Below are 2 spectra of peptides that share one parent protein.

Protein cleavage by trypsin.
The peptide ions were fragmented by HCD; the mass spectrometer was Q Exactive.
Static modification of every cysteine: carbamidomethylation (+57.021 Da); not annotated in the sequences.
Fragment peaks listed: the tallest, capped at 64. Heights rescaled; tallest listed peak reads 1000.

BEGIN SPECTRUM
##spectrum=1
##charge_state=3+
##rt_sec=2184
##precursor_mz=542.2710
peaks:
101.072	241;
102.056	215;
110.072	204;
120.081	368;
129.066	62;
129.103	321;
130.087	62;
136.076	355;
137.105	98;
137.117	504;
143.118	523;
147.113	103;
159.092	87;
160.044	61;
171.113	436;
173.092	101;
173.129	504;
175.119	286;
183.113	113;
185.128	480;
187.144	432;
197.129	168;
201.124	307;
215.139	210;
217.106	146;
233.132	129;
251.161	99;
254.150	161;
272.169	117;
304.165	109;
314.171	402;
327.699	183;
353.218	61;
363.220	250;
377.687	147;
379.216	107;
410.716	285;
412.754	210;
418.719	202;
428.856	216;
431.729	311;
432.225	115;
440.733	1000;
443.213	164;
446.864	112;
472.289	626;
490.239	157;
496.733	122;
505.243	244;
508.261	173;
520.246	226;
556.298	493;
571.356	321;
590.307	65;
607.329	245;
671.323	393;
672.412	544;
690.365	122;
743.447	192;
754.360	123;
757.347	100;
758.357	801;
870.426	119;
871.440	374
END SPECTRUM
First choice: NK[Label:13C(6)15N(2)]QEVM[Oxidation]ISDLEER[Label:13C(6)15N(4)] (prob. 99%)
Peak annotations: 185.128 y1, 314.171 y2, 443.213 y3, 556.298 y4, 671.323 y5, 758.357 y6, 871.440 y7, 251.161 b2, 379.216 b3, 508.261 b4, 607.329 b5, 304.165 b5^2, 754.360 b6, 377.687 b6^2, 590.307 b5-NH3, 690.365 b6-CH4SO, 101.072 imm(Q), 102.056 imm(E)

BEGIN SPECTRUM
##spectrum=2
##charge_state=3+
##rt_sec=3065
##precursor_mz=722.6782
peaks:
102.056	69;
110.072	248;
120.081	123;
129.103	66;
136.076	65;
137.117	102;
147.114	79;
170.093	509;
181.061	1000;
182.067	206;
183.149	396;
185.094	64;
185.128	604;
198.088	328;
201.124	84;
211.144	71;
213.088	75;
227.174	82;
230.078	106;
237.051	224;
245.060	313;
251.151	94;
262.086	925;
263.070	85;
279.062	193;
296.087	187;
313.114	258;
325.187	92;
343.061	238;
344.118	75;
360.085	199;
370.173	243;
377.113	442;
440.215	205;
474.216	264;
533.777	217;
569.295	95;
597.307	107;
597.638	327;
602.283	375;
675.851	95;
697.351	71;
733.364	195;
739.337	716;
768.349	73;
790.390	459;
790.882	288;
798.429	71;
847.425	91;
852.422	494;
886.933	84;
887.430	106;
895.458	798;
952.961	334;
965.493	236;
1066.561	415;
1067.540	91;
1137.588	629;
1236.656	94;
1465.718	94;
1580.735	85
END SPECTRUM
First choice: NM[Oxidation]DPLNDNVATLLHQSSDR[Label:13C(6)15N(4)] (prob. 99%)
Peak annotations: 185.128 y1, 474.216 y4, 602.283 y5, 739.337 y6, 370.173 y6^2, 852.422 y7, 965.493 y8, 1066.561 y9, 533.777 y9^2, 1137.588 y10, 569.295 y10^2, 1236.656 y11, 675.851 y12^2, 1465.718 y13, 733.364 y13^2, 790.390 y14^2, 895.458 y16^2, 597.307 y16^3, 952.961 y17^2, 262.086 b2, 377.113 b3, 185.094 y3-H2O^2, 886.933 y16-NH3^2, 198.088 b2-CH4SO, 245.060 b2-NH3, 313.114 b3-CH4SO, 360.085 b3-NH3, 183.149 int. PL-CO, 211.144 int. PL, 213.088 int. DP, 227.174 int. LL, 230.078 int. ND, 251.151 int. LH, 263.070 int. M[Oxidation]D, 325.187 int. PLN, 344.118 int. NDN, 440.215 int. DPLN, 110.072 imm(H), 887.430 y16-NH3^2 M+1

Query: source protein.
Myosin-10 (MYH10, P35580, Homo sapiens).